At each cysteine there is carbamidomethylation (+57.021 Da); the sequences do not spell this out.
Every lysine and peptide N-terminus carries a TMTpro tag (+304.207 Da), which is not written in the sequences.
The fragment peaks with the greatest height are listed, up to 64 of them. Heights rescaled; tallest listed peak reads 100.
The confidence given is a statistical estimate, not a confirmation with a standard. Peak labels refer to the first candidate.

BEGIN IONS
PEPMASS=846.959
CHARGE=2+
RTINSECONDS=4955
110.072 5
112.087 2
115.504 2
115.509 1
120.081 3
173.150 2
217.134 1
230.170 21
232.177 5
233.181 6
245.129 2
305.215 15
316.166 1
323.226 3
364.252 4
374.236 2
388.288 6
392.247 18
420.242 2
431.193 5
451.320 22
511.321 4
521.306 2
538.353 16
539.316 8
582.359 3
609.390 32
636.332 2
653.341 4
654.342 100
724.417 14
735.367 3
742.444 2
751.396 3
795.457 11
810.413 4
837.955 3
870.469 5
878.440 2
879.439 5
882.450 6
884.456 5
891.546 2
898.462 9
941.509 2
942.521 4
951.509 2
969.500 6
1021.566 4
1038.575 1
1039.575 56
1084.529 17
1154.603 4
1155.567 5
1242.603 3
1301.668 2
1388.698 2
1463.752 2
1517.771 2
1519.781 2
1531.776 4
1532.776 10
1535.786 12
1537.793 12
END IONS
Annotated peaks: 451.320 -> y1 +K | 538.353 -> y2 +S | 609.390 -> y3 +A | 724.417 -> y4 +D | 795.457 -> y5 +A | 942.521 -> y6 +F | 1039.575 -> y7 +P | 1154.603 -> y8 +D | 1301.668 -> y9 +F | 392.247 -> b1 +S | 539.316 -> b2 +F | 654.342 -> b3 +D | 751.396 -> b4 +P | 898.462 -> b5 +F | 969.500 -> b6 +A | 1084.529 -> b7 +D | 1155.567 -> b8 +A | 1242.603 -> b9 +S | 1021.566 -> y7-H2O | 521.306 -> b2-H2O | 636.332 -> b3-H2O | 364.252 -> a1 | 511.321 -> a2 | 870.469 -> a5 | 941.509 -> a6 | 837.955 -> p-H2O 2+ | 217.134 -> internal PF-CO | 245.129 -> internal PF | 316.166 -> internal PFA | 431.193 -> internal DPFA | 120.081 -> F immonium | 305.215 -> tag ion
Call: SFDPFADASK
Confidence: confident, 99%
Formula: C65[13C]14H119N13[15N]4O23 | Cleavages seen: 9 of 9 | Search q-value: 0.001 | From protein: Eukaryotic translation initiation factor 1 (EIF1, P41567) | Location: 9-18 | Taxon: Homo sapiens | Peptide ends: one end was not made by the enzyme

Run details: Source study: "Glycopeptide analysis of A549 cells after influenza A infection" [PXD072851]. The sample: organism: Homo sapiens; influenza A virus; strain: A549; material: cells; fraction: F13. Digestion of the proteins employed trypsin. The fragmentation method was HCD.